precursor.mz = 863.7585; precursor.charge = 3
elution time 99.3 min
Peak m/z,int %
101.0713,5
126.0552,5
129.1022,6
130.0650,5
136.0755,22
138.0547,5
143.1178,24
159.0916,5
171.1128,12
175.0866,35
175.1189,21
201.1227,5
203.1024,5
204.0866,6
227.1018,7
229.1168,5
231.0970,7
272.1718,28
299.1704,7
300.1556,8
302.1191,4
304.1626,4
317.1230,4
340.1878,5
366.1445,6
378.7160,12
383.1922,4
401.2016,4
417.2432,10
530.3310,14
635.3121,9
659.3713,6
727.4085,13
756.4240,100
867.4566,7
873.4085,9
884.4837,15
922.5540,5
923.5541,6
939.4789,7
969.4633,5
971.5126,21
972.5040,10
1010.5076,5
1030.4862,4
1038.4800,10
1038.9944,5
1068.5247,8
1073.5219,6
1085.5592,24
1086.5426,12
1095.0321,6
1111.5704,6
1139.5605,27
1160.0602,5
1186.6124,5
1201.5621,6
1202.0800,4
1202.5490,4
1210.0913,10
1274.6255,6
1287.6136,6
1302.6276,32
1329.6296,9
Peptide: AVTELGRPDAEYW(+15.99)NSQPEILER
Confidence in the match: fairly high
Modifications: oxidation on W13 | Formula: C113H173N31O39 | Cleavages seen: 16 of 21 | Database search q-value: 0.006 | Neutral mass: 2588.254 Da | Order not fixed by the main ion series: A1-V2, T3-E4, G6-R7, P8-D9, A10-E11
Peak labels:
101.0713  imm. Q
136.0755  imm. Y
143.1178  a2
159.0916  imm. W
171.1128  b2
175.1189  y1
201.1227  int(VT)
203.1024  int(TE-CO)
227.1018  int(PE)
231.0970  int(TE)
300.1556  int(ELG)
304.1626  y2
317.1230  int(W(+15.99)N)
340.1878  int(PEI)
366.1445  int(YW(+15.99))
378.7160  y6++
383.1922  b4-H2O
401.2016  b4
417.2432  y3
530.3310  y4
635.3121  y10-H2O++
659.3713  y5
727.4085  b7
756.4240  y6
867.4566  y7-NH3
884.4837  y7
939.4789  b9
971.5126  y8
1038.4800  y17++
1068.5247  y9-NH3
1085.5592  y9
1095.0321  y18++
1111.5704  a11
1139.5605  b11
1201.5621  y20-NH3++
1210.0913  y20++
1287.6136  y10
1302.6276  b12

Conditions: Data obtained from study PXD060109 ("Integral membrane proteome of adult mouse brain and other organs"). Sample source (organism): Mus musculus. Label-free quantitative proteomics of integral membrane fractions from brain and other organs of adult wild-type mice, used to compare the abundance of calcium transport systems (PMCA, NCX, SERCA) across tissues. There is one run per tissue. Sample conditions: genotype: wild type; material: spleen; extract: integral membrane fraction (carbonate-extracted); time: adult. Proteolysis was carried out with trypsin.